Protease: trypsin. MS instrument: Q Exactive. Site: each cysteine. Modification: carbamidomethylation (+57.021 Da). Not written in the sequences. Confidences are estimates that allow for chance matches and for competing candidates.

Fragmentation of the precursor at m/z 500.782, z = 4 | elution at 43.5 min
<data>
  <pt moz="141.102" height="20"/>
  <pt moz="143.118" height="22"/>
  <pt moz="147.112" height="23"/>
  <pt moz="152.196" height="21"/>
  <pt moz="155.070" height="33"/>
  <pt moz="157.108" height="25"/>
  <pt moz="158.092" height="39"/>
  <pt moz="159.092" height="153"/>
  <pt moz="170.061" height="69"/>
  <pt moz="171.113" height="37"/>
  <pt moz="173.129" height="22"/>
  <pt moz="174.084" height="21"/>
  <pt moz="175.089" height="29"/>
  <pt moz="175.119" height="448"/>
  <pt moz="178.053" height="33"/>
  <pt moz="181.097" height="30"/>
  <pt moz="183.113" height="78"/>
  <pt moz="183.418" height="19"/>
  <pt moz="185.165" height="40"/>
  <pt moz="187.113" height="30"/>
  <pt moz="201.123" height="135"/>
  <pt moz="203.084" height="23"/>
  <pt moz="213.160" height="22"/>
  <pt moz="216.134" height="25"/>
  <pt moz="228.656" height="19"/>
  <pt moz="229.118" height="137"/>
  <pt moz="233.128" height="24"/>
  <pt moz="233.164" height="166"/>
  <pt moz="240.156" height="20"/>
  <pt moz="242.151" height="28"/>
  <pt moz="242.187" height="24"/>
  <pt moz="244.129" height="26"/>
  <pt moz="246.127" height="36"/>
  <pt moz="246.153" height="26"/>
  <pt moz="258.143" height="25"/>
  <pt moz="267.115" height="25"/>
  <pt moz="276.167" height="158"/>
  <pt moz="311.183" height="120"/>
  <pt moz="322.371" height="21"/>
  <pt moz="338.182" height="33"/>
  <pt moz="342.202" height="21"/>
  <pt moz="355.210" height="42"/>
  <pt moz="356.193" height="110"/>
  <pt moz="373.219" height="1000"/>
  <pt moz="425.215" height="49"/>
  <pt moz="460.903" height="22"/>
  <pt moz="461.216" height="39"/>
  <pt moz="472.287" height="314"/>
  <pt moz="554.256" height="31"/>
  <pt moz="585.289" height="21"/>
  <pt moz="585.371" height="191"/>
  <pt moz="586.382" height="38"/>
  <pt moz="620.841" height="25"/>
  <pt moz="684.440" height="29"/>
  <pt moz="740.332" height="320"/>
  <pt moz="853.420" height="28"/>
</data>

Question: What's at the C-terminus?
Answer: Arginine (R)

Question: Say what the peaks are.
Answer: 157.108 y1-H2O, 158.092 y1-NH3, 175.089 internal AM-CO, 175.119 y1, 185.165 internal VI-CO, 187.113 y3++, 201.123 a2, 203.084 internal AM, 213.160 internal VI, 216.134 internal KD-CO, 229.118 b2, 242.151 internal IQ, 242.187 internal LK, 244.129 internal KD, 276.167 y2, 342.202 b3, 355.210 y3-H2O, 356.193 y3-NH3, 373.219 y3, 472.287 y4, 585.371 y5, 684.440 y6

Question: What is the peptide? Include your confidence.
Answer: LDLKKDCIQAMVIVPTR (confidence 0.99)